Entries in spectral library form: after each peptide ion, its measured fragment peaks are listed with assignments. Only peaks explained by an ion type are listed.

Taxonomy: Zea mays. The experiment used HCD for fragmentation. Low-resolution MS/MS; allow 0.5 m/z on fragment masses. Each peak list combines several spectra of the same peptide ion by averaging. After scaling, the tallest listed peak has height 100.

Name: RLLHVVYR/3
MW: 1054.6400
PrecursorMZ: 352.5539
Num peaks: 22
136.08 50 imm. Y
157.14 20 y1-18
158.14 22 y1-17
175.18 69 y1
225.21 24 y5(3+)
242.29 26 a2
253.25 11 b2-17
270.26 40 b2
321.22 39 y2-17
338.28 37 y2
355.34 100 a3
365.37 8 b3-18
383.38 98 b3
384.30 16 b3 isotope
437.36 79 y3
438.33 11 y3 isotope
520.42 52 b4
521.40 10 b4 isotope
536.41 55 y4
537.40 10 y4 isotope
619.55 2 b5
673.52 5 y5
Match confidence: firm, 99%

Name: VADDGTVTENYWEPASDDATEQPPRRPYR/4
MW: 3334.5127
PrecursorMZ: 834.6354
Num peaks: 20
135.96 8 imm. Y
143.14 8 a2
159.16 18 imm. W
171.19 8 b2
401.25 4 b4
559.38 5 b6
619.62 30 y16(3+)
686.15 30 y11(2+)
743.66 28 y12(2+)
844.72 22 y14(2+) or y6
880.21 14 y15(2+)
919.83 27 y16-18(2+) or y16-17(2+)
928.71 100 y16(2+)
979.53 11 y25(3+)
984.34 18 b10-18 or y17-18(2+)
993.20 22 y17(2+)
1079.93 10 y28(3+)
1086.30 18 y18(2+)
1165.53 5 b11
1167.67 5 y19(2+)
Match confidence: firm, 99%

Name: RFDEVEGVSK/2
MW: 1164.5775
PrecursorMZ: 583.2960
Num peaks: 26
216.11 26 y2-18
234.07 100 y2
276.11 3 a2
372.17 3 y4-18
402.14 5 b3-17
419.14 30 b3
530.26 4 b4-18
574.44 36 precursor-18(2+)
618.25 4 y6
619.26 8 a5
647.22 35 b5
648.29 10 b5 isotope
748.25 16 a6
776.30 37 b6
777.31 14 b6 isotope
805.33 9 a7
816.30 9 b7-17
817.16 5 b7-17 isotope
833.29 100 b7
834.31 44 b7 isotope
915.42 4 b8-17
932.39 58 b8
933.36 28 b8 isotope
991.42 16 y9-18 or a9
1001.36 7 b9-18
1019.39 20 b9
Match confidence: firm, 99%

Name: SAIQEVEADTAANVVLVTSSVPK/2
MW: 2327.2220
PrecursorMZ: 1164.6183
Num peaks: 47
147.12 16 y1
226.23 18 y2-18
244.21 100 y2 or a3
272.19 29 b3
343.26 19 y3
383.26 14 b4-17
400.30 27 b4
430.32 14 y4
500.37 14 y5-17
501.38 16 a5
511.32 32 b5-18
517.37 35 y5
529.35 68 b5
530.42 20 b5 isotope
600.44 22 a6 or y6-18
610.37 18 b6-18
611.40 19 b6-17
618.46 73 y6
619.36 30 y6 isotope
628.40 38 b6
717.54 33 y7
718.55 14 y7 isotope
739.50 16 b7-18
757.46 21 b7
758.55 13 b7 isotope
828.52 21 b8
830.58 41 y8
831.57 19 y8 isotope
929.65 37 y9
930.73 16 y9 isotope
1028.67 19 y10
1142.74 35 y11
1143.70 19 y11 isotope
1213.79 59 y12
1214.75 41 y12 isotope
1284.83 40 y13
1285.91 26 y13 isotope
1385.86 35 y14
1386.86 28 y14 isotope
1500.92 48 y15
1501.89 39 y15 isotope
1571.96 51 y16
1572.97 38 y16 isotope
1700.98 54 y17
1702.02 43 y17 isotope
1800.00 15 y18
1801.03 15 y18 isotope
Match confidence: firm, 99%